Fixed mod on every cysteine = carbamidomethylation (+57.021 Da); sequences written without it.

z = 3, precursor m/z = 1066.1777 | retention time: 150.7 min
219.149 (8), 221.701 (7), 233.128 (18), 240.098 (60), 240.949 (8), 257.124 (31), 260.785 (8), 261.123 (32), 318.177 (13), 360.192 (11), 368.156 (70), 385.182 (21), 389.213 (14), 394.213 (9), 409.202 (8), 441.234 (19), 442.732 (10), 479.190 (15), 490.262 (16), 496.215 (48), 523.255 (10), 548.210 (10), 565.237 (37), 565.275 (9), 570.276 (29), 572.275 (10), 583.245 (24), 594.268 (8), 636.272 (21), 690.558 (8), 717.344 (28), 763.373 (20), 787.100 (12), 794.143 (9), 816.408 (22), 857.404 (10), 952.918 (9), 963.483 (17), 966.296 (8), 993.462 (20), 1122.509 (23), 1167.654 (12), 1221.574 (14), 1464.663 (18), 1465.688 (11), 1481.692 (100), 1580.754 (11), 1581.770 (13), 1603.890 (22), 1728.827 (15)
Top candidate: (pyro)-QQQQSAPTLEEFVFVPYVETECLTANGK
Confidence: 90%
PTMs: cyclisation to pyroglutamate on the N-terminus; Molecular formula: C142H214N34O48S; Precursor neutral mass: 3195.511 Da; Order not shown by the fragments: Q1-Q2, A6-F14, P16-Y17, T20-E21, C22-L23, N26-K28
Annotation:
233.13: PY-CO internal
240.10: b2
257.12: QQ internal
261.12: PY internal
318.18: y3
360.19: VPY internal
368.16: b3
385.18: QQQ internal
389.21: y4
394.21: FVF internal
441.23: PTLE internal
479.19: b4-NH3
490.26: y5
496.22: b4
523.26: EFVF internal
565.24: b5-H2O
570.28: PTLEE internal
583.25: b5
636.27: b6-H2O
717.34: PTLEEF internal
763.37: y7
993.46: y9
1122.51: y10
1221.57: y11
1464.66: y13-NH3
1481.69: y13
1580.75: y14
1581.77: y14 isotope

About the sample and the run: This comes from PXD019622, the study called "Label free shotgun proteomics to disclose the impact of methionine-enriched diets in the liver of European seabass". Species: Dicentrarchus labrax. Recorded for this sample: material: liver; time: 85 days of feeding. For digestion, trypsin was used. The spectra were recorded on Q Exactive.